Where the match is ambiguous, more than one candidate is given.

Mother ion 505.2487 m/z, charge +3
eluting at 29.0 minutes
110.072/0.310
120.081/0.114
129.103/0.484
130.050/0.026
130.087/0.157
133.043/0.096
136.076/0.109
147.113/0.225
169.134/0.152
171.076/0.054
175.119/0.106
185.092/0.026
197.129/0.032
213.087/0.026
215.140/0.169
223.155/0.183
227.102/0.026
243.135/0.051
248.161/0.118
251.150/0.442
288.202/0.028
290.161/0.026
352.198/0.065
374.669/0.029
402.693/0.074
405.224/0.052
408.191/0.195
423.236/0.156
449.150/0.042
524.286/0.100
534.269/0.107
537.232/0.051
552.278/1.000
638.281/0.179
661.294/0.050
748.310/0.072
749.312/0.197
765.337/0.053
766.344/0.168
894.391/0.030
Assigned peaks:
ion	m/z
y1 +K	147.113
y2 +T	248.161
y3 +C[Carbamidomethyl]	408.191
y4 +E	537.232
y5 +T	638.281
y6 +Q	766.344
b2 +HL	251.150
b3 +T	352.198
b4 +A	423.236
b5 +E	552.278
y1-H2O	129.103
y1-NH3	130.087
y6-NH3	749.312
y6-H2O++	374.669
b4-H2O	405.224
b5-H2O	534.269
a2	223.155
a5	524.286
int. PV-CO	169.134
int. PV	197.129
int. LT	215.140
int. EP	227.102
imm. H	110.072
imm. C(cam)	133.043
Interpretation: HLTAEPVQTEC[Carbamidomethyl]TK, probability 99%
Modified residues: carbamidomethylation on C11; Precursor mass error: +0.0 ppm; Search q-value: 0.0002; Precursor neutral mass: 1512.724 Da; Residues the ladder does not order: H1-L2, P6-V7

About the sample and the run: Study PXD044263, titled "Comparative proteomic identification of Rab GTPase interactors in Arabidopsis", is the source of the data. Taxonomy: Arabidopsis thaliana. Recorded for this sample: strain: Col-0; material: roots; treatment: naphthyl acetic acid; dose: 5 µM; time: 3 days after treatment (17 days growth); medium: 0.3x Murashige and Skoog, 1% sucrose, liquid; extract: anti-GFP co-immunoprecipitation of crosslinked microsomes. The protein sample was treated with trypsin for digestion. MS/MS acquired on Q Exactive.